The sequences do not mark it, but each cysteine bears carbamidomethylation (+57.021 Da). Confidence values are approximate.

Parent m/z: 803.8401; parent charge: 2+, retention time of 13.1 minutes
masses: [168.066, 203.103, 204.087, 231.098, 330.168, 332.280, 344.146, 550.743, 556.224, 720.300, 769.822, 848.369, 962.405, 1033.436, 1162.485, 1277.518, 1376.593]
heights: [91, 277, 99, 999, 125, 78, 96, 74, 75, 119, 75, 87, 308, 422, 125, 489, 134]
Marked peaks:
720.300: y(6)
848.369: y(7)
962.405: y(8)
1033.436: y(9)
1162.485: y(10)
1277.518: y(11)
1376.593: y(12)
231.098: b(2)
330.168: b(3)
556.224: b(5)-H2O
203.103: a(2)
344.146: int(EVD)
Peptide: TEVDEANQDEEEAK
Chance of being right: 0.99
Modifications: none | Molecular formula: C63H99N17O32 | Precursor mass error: +0.9 ppm | Protein: RAVE complex protein Rav1 C-terminal domain-containing protein (NEZAVI_LOCUS7382, A0A9P0ML42) | Taxon: Nezara viridula | Precursor neutral mass: 1605.666 Da

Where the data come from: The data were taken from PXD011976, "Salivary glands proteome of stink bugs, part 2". The sample was obtained from Nezara viridula. Sample conditions: material: salivary glands; sex and stage: mature female; extract: soluble protein extract, trypsin digest. The protease here was trypsin. Spectra were acquired on Q Exactive Plus.